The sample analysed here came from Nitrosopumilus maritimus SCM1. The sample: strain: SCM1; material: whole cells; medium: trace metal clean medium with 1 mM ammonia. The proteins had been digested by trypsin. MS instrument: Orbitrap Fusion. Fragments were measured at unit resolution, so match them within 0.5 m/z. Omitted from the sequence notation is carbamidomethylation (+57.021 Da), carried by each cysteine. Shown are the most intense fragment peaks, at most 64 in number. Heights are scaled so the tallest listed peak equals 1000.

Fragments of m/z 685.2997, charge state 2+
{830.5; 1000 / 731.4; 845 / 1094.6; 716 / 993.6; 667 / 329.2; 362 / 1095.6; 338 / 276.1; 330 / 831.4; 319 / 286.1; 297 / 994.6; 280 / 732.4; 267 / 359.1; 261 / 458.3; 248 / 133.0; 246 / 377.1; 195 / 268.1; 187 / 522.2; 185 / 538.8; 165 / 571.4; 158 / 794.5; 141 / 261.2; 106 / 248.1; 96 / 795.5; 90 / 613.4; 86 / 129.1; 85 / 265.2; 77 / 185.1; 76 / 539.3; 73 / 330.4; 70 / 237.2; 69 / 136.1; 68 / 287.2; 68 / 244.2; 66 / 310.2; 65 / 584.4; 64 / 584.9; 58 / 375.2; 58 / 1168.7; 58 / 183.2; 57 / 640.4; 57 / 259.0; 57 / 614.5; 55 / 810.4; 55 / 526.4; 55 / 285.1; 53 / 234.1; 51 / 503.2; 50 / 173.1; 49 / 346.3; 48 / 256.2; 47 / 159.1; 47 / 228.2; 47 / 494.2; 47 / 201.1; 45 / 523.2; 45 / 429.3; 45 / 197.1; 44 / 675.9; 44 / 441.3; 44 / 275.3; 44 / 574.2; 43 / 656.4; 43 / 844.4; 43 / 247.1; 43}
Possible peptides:
  DCTYVCIEGPR | 0.99
PTMs: only the fixed ones
Formula: C56H88N16O20S2
Mass error: +3.4 ppm
Protein: S-methyl-5'-thioadenosine phosphorylase (mtnP, A9A3N5)
Protein positions: 156-166
Taxon: Nitrosopumilus maritimus
Order not shown by the fragments: D1-C2, G9-R11
Ion assignments:
- imm Y, 136.1
- a2+, 248.1
- b2+, 276.1
- y5++, 286.1
- y3+, 329.2
- b3-H2O+, 359.1
- b3+, 377.1
- y4-NH3+, 441.3
- y4+, 458.3
- b4-H2O+, 522.2
- y9-H2O++, 538.8
- y5+, 571.4
- y6+, 731.4
- y6+ iso1, 732.4
- y7+, 830.5
- y7+ iso1, 831.4
- y8+, 993.6
- y8+ iso1, 994.6
- y9+, 1094.6
- y9+ iso1, 1095.6